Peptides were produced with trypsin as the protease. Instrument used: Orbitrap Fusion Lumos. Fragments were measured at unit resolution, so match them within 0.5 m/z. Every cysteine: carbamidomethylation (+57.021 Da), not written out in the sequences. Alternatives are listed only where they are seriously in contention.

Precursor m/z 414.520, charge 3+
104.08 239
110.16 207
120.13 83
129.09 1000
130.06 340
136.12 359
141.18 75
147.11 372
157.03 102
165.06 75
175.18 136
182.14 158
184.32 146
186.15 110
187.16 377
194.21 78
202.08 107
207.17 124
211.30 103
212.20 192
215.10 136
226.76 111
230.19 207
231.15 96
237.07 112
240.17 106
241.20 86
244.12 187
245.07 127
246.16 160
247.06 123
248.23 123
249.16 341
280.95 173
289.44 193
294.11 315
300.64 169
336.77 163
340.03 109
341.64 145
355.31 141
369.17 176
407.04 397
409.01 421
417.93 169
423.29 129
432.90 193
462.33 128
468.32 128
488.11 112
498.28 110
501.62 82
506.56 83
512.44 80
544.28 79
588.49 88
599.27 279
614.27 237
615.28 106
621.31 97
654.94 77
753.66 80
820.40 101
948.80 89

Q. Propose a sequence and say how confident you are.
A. KHCMDYLM(+15.99)K (very likely, 95%)

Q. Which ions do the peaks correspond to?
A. M immonium 104.08; H immonium 110.16; y1-H2O 129.09; Y immonium 136.12; y1 147.11; b2-NH3 249.16; y2 294.11; b5++ 336.77; y3 407.04